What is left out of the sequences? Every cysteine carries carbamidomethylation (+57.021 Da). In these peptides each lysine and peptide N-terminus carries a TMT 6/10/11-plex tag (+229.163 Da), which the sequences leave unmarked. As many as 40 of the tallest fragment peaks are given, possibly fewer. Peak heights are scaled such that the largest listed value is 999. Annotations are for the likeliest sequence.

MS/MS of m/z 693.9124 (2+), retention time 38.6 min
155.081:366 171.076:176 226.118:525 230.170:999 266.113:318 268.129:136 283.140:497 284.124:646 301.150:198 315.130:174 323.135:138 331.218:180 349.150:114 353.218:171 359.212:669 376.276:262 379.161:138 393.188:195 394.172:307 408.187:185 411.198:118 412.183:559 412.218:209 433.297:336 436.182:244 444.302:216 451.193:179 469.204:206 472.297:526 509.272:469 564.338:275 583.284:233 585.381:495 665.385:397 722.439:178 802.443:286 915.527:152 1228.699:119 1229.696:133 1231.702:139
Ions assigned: 376.276 = y1 +K, 433.297 = y2 +G, 564.338 = y3 +M, 665.385 = y4 +T, 802.443 = y5 +H, 915.527 = y6 +L, 359.212 = b1 +E, 472.297 = b2 +I, 585.381 = b3 +L, 722.439 = b4 +H, 331.218 = a1, 444.302 = a2, 230.170 = intact tag
Match: EILHTMGK
ID confidence: 99%
Modified residues: only the fixed ones | Molecular formula: C56[13C]8H109N13[15N]2O16S | Theoretical neutral mass: 1385.8107 Da | Matched intensity: 42% | Backbone bonds with an ion: 7 of 7 | Source protein: Amine oxidase (A0A977R1B8) | Position in protein: 476-483 | Neutral mass: 1385.810 Da | Order not shown by the fragments: none

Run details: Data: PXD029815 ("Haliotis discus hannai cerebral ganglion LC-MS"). Origin (species): Haliotis discus hannai. Sample conditions: run type: fraction series; material: cerebral ganglion; time of day: 00:00 (group D) and 12:00 (group L) mixed in TMT set. Cleaved with trypsin. Setup: LTQ FT, HCD.